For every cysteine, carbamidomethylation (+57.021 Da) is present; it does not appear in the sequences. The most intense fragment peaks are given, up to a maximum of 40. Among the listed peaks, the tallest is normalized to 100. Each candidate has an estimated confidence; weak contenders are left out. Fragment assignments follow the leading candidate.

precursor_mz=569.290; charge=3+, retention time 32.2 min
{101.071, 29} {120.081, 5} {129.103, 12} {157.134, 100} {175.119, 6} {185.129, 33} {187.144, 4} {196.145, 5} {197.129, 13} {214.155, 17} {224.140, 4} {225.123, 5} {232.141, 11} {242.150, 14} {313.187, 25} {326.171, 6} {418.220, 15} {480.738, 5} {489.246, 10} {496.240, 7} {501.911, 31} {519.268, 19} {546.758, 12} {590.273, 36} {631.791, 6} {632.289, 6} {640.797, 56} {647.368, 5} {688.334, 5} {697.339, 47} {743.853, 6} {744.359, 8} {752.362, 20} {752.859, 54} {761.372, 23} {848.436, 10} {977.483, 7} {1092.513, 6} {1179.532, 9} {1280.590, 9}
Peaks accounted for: 101.071 imm(Q), 157.134 a2+, 175.119 y1+, 185.129 b2+, 214.155 int. IQ-CO, 232.141 y2+, 242.150 int. IQ, 313.187 b3+, 418.220 y3+, 489.246 y8++, 519.268 y4+, 546.758 y9++, 590.273 y10++, 631.791 y11-H2O++, 632.289 y11-NH3++, 640.797 y11++, 647.368 y5+, 688.334 y12-H2O++, 697.339 y12++, 752.362 y13-H2O++, 752.859 y13-NH3++, 761.372 y13++, 848.436 y7+, 977.483 y8+, 1092.513 y9+, 1179.532 y10+, 1280.590 y11+
Candidate: AIQLTSDESNKTWGR - 99%
Monoisotopic mass: 1704.8431 Da; Taxon: Homo sapiens

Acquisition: Sample from Homo sapiens. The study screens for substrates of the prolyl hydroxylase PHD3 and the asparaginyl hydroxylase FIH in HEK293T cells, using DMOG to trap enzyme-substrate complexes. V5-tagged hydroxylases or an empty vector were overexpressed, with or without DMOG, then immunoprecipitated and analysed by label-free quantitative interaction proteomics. Conditions of this sample: strain: HEK293T; medium: DMEM with 10% fetal calf serum and 2 mM glutamine; method: Q Exactive, HCD, label-free. The digest was prepared with trypsin. Note that fragmentation was by HCD.